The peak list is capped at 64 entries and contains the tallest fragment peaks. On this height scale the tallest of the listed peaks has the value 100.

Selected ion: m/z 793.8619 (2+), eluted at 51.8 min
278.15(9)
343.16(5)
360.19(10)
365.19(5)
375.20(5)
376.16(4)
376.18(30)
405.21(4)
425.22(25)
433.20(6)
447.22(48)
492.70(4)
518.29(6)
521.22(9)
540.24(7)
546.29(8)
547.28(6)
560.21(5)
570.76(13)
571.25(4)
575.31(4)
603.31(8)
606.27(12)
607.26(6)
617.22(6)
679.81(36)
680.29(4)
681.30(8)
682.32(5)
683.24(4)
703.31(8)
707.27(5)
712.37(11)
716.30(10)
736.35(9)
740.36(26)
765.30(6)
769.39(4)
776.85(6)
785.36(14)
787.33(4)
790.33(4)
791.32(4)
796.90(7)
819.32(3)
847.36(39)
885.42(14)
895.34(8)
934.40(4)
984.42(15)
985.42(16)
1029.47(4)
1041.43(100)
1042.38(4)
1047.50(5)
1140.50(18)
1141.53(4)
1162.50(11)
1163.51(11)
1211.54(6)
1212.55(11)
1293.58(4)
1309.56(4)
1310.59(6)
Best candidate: DLFAVGHGSYDFMK, 99%
Mass error: -9.0 ppm
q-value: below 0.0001
Measured neutral mass: 1585.709 Da
Residues whose order the peaks leave open: M13-K14
Peak assignments:
y2: 278.15
b3: 376.18
y3: 425.22
b4: 447.22
y8²⁺: 492.70
a5: 518.29
y9²⁺: 521.22
y4: 540.24
b5: 546.29
y10²⁺: 570.76
a6: 575.31
b6: 603.31
y11²⁺: 606.27
y12²⁺: 679.81
y5: 703.31
a7: 712.37
y13²⁺: 736.35
b7: 740.36
precursor-NH3²⁺: 785.36
y6: 790.33
y7: 847.36
y8: 984.42
b10-H2O: 1029.47
y9: 1041.43
y10: 1140.50
b11: 1162.50
b11 iso1: 1163.51
y11: 1211.54
b12: 1309.56

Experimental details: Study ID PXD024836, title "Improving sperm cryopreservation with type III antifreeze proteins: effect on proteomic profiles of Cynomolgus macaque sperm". The sample: organism: Macaca fascicularis; material: sperm. Peptides were generated by digestion with trypsin. Tandem mass spectra were obtained on timsTOF Pro.